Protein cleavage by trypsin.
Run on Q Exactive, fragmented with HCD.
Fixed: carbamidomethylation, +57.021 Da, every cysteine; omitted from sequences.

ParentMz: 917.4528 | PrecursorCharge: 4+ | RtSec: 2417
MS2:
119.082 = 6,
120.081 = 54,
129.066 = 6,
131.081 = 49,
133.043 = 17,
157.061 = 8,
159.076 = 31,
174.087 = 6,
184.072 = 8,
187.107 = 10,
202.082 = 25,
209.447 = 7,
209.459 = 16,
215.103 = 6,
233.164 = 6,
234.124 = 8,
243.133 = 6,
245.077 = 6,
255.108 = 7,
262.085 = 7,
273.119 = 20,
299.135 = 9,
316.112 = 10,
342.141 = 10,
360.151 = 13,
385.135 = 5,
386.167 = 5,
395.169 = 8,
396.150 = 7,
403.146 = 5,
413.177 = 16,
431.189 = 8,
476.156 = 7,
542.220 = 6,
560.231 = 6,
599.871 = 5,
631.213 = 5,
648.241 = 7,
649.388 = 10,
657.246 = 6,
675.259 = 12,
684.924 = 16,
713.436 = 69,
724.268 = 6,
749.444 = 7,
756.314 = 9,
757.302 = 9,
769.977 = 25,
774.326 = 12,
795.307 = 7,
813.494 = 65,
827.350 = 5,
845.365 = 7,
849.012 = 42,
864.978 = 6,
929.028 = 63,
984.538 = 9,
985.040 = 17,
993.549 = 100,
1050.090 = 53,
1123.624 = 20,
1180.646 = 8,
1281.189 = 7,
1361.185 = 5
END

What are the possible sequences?
SANSAEDVATCSNNFIECASIGGLGLQTNRIRIK (prob. 99%)

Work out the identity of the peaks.
immonium F at 120.081; a2 at 131.081; immonium C(cam) at 133.043; b2 at 159.076; internal NS-CO at 174.087; internal NS-H2O at 184.072; internal DV-CO at 187.107; internal NS at 202.082; internal DV at 215.103; internal IE at 243.133; internal ED at 245.077; b3-H2O at 255.108; internal TC at 262.085; b3 at 273.119; internal AED at 316.112; b4-H2O at 342.141; b4 at 360.151; internal SAED at 403.146; b5-H2O at 413.177; b5 at 431.189; internal CSNN at 476.156; b6-H2O at 542.220; b6 at 560.231; y10++ at 599.871; b7-H2O at 657.246; b7 at 675.259; y12++ at 684.924; y13++ at 713.436; b8-H2O at 756.314; b8-NH3 at 757.302; y14++ at 769.977; b8 at 774.326; y15++ at 813.494; b9-H2O at 827.350; b9 at 845.365; y16++ at 849.012; y17++ at 929.028; y18-H2O++ at 984.538; y18-NH3++ at 985.040; y18++ at 993.549; y19++ at 1050.090; y20++ at 1123.624; y21++ at 1180.646; y23++ at 1281.189

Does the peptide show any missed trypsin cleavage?
No cut occurred after R30 and R32, so the count is 2.

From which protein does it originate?
SCO-spondin (BOX15_Mlig000138g1, A0A267FNX5), residues 1902 to 1935; it is shared, with other genes numbering 3.